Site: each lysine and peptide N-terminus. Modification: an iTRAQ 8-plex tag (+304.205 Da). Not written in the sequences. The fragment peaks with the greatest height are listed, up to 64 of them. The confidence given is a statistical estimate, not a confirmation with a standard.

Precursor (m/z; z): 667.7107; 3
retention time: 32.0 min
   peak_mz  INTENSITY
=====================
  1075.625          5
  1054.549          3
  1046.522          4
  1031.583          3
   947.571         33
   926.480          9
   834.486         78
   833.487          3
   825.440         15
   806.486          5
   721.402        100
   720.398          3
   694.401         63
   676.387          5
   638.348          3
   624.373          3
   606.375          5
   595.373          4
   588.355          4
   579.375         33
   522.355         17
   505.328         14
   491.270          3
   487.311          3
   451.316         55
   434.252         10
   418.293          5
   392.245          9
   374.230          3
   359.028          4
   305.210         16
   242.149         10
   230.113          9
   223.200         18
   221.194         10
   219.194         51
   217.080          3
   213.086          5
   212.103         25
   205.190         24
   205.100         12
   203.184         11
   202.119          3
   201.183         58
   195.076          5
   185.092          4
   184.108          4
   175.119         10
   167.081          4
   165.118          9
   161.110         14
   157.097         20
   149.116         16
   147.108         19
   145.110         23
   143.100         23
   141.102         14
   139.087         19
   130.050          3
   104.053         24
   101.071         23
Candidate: SLTDLIQTMN[+0.9840]GAK
Confidence: confident, 99%
Close rivals: none
PTMs: deamidation on N10 | Molecular formula: C72[13C]14H149N21[15N]2O28S | Error: +1.5 ppm | Bonds covered: 12 of 12 | Measured neutral mass: 2000.110 Da | Order taken from the database: none
Explained peaks: 101.071 (immonium Q); 104.053 (immonium M); 202.119 (internal QT-CO); 212.103 (internal QT-H2O); 217.080 (internal TD); 230.113 (internal QT); 242.149 (internal IQ); 305.210 (intact tag); 392.245 (b1); 451.316 (y1); 505.328 (b2); 522.355 (y2); 579.375 (y3); 606.375 (b3); 676.387 (y4-H2O); 694.401 (y4); 721.402 (b4); 806.486 (a5); 825.440 (y5); 834.486 (b5); 926.480 (y6); 947.571 (b6); 1054.549 (y7); 1075.625 (b7)

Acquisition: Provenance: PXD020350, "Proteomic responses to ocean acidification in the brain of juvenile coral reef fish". The sample was taken from Acanthochromis polyacanthus. Conditions of this sample: material: whole brain; time: juvenile, 5 weeks old; extract: protein, tryptic peptides, SCX fractionated; mixed channels: control and elevated CO2 (short-term, long-term, inter-generational) for sensitive and tolerant parental phenotypes. For digestion, trypsin was used. The mass spectrometer used for acquisition was Q Exactive HF.